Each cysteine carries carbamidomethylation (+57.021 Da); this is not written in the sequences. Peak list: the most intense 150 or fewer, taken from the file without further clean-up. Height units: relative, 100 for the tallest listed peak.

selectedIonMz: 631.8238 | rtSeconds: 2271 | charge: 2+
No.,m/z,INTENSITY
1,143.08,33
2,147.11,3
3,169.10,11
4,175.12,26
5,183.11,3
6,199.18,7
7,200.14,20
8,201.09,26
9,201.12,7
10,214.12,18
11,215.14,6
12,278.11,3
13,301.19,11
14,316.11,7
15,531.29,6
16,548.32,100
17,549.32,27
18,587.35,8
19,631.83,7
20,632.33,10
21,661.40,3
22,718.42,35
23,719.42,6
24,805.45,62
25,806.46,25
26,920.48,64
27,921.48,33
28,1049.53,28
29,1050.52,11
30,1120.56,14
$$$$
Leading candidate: AAAEDSGLPLYR [0.99]
Calculated monoisotopic mass: 1261.6303 Da; Error: +2.2 ppm; Matched intensity: 84%; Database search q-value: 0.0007; Neutral mass: 1261.633 Da; Order taken from the database: P9-Y11
Peaks accounted for:
143.08,b2
175.12,y1
201.09,int AE
214.12,b3
316.11,int AED
531.29,y4-NH3
548.32,y4
549.32,y4+i
661.40,y5
718.42,y6
719.42,y6+i
805.45,y7
806.46,y7+i
920.48,y8
921.48,y8+i
1049.53,y9
1050.52,y9+i
1120.56,y10

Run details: The peptides come from proteins digested with trypsin. Measured on Q Exactive.